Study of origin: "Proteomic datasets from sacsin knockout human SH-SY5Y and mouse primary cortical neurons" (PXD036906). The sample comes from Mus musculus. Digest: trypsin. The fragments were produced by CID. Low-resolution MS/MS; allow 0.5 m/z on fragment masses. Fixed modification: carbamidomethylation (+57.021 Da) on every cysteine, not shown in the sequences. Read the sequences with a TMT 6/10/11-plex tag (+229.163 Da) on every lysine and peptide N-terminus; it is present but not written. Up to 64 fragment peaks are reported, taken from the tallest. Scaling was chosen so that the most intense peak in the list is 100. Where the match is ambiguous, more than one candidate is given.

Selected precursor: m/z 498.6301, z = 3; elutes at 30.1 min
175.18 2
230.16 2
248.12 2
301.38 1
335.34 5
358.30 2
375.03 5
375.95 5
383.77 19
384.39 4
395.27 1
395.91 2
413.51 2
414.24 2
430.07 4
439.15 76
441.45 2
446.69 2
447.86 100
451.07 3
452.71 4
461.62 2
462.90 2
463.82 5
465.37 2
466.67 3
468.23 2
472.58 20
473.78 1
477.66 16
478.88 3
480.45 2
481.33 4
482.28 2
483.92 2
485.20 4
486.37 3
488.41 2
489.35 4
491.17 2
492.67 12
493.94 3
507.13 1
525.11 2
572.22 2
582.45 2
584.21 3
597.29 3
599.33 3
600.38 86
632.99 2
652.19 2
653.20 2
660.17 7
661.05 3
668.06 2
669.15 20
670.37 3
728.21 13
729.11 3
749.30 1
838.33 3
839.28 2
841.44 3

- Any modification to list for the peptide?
  Negative.

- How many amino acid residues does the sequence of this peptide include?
  Residue count: 12.

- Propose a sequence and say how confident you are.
  ALADQPPGALRR
Probability correct: 0.99

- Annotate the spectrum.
  - y7++, 383.77
- y8++, 447.86
- b3+, 485.20
- precursor-H2O+++, 492.67
- y5+, 572.22
- y11++, 597.29
- b4+, 600.38
- y6+, 669.15
- b5+, 728.21
- b5+ isotope, 729.11